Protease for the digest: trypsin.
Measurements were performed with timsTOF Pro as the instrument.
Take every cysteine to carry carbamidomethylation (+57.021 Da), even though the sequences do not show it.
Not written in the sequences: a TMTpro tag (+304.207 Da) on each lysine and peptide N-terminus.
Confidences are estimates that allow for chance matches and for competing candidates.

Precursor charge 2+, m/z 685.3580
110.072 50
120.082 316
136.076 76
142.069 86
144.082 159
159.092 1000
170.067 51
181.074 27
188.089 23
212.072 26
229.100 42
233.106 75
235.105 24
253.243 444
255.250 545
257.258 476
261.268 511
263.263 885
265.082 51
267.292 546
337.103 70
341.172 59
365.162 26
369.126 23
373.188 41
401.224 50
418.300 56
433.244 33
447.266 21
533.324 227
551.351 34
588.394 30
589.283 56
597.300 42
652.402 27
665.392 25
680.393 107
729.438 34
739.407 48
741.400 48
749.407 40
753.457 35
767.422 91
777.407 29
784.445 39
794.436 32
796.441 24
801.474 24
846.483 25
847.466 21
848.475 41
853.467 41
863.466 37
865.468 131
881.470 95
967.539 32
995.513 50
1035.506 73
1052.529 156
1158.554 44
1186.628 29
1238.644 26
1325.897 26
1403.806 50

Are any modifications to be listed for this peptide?
No, nothing to report.

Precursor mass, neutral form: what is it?
Evaluating 2 × (m/z − 1.00728) gives 1368.701 Da.

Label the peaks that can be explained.
418.30 b_1 | 533.32 b_2 | 680.39 b_3 | 767.42 b_4 | 881.47 b_5 | 995.51 b_6 | 1052.53 b_7 | 749.41 b_4-H2O | 863.47 b_5-H2O | 1035.51 b_7-NH3 | 652.40 a_3 | 853.47 a_5 | 120.08 immonium F | 159.09 immonium W

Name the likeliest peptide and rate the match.
LDFSNNGWL
Chance of being right: 0.99
Runners-up: -

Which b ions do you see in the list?
b1, b2, b3, b4, b5, b6 and b7.